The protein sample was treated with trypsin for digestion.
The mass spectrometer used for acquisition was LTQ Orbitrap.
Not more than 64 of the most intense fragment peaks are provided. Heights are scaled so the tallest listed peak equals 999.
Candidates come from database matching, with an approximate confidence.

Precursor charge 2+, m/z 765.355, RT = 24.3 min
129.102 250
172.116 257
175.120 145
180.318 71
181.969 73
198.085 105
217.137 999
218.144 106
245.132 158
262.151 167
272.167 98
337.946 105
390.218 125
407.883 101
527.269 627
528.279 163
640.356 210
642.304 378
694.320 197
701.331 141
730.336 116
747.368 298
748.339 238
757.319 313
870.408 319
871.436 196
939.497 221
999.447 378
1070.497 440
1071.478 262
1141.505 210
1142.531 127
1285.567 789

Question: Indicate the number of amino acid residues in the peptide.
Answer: 14 amino acid residues.

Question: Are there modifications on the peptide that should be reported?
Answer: Negative.

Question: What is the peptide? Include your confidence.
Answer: {"MIGSAAEIDDHTNR": 0.99}

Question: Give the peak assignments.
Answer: 175.120 is y1 | 217.137 is a2 | 245.132 is b2 | 527.269 is y4 | 642.304 is y5 | 757.319 is y6 | 870.408 is y7 | 999.447 is y8 | 1070.497 is y9 | 1141.505 is y10 | 1285.567 is y12

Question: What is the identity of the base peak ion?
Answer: The ion at m/z 217.137 is a2, corresponding to the first 2 residues (MI), charge 1+, minus CO.

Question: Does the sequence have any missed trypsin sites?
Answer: Zero.

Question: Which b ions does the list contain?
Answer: b2.